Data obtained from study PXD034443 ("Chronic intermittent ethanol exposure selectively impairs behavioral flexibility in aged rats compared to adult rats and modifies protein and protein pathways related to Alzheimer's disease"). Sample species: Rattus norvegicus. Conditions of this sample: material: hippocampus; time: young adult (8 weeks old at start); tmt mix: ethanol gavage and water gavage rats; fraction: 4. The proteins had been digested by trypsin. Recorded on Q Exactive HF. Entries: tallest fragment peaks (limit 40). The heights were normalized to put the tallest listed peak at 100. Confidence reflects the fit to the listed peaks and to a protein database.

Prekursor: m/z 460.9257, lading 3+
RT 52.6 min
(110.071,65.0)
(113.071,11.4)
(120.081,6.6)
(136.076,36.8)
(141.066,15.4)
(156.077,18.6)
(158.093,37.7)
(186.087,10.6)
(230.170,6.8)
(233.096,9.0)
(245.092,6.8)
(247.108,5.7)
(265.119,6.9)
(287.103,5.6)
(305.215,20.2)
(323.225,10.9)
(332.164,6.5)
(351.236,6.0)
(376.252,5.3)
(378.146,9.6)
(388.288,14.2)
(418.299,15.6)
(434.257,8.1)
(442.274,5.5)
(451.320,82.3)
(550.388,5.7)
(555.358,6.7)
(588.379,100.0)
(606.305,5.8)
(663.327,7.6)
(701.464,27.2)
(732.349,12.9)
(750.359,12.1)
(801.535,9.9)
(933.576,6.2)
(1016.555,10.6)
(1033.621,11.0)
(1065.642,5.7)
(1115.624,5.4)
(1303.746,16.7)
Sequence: NAYTMVLHK(+304.21)
Est. probability: 95%
Error: -0.2 ppm
Share of listed intensity explained: 62%
Cleavages seen: 4 of 8
Taxon: Rattus norvegicus
Order not shown by the fragments: N1-A2, Y3-V6
Fragment matches: [(588.379, "y2+"), (451.320, "y1+"), (110.071, "imm. H"), (158.093, "a2+"), (136.076, "imm. Y"), (701.464, "y3+"), (305.215, "tag ion"), (186.087, "b2+"), (233.096, "int. TM"), (265.119, "int. YT"), (332.164, "int. TMV"), (351.236, "y3++"), (247.108, "int. YT-H2O")]